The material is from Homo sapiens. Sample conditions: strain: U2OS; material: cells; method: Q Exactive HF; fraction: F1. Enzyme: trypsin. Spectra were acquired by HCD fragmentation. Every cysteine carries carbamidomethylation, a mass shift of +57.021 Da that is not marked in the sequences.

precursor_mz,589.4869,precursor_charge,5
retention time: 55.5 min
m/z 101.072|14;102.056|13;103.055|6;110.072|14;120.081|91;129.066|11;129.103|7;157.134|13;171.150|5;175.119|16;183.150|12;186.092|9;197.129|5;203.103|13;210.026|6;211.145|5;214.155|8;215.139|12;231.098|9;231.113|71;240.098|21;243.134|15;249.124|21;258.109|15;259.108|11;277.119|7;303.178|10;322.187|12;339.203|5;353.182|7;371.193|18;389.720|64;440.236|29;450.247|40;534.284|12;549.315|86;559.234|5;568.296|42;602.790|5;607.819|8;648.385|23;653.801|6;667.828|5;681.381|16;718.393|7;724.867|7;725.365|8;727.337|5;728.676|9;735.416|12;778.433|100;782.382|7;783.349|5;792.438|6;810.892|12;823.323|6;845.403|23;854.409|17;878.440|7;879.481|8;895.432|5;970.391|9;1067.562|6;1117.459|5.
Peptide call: EFLEQLPKDDHDDFFSTTPLQHQR [fairly high]
Modified residues: none
Chemical formula: C131H191N35O43
Precursor mass error: +5.0 ppm
Share of listed intensity explained: 57%
Bond coverage: 11 of 23
Source protein: Mis18-binding protein 1 (MIS18BP1, Q6P0N0)
Measured neutral mass: 2942.398 Da
Order taken from the database: E1-F2, L3-L6, P7-F14, S16-T17
What each peak is: 101.07 [Imm-Q], 102.06 [a1], 110.07 [Imm-H], 120.08 [Imm-F], 175.12 [y1], 183.15 [internal LP-CO], 203.10 [internal TT], 211.15 [internal LP], 215.14 [internal LE-CO], 240.10 [internal EQ-H2O], 243.13 [internal LE], 249.12 [a2], 258.11 [internal EQ], 259.11 [b2-H2O], 277.12 [b2], 303.18 [y2], 339.20 [internal QLP], 353.18 [internal LEQ-H2O], 371.19 [internal LEQ], 389.72 [y6 2+], 440.24 [y3], 534.28 [y9 2+], 568.30 [y4], 607.82 [y10 2+], 667.83 [b11-H2O 2+], 681.38 [y5], 728.68 [y18 3+], 778.43 [y6], 783.35 [b13-NH3 2+], 879.48 [y7], 1067.56 [y9]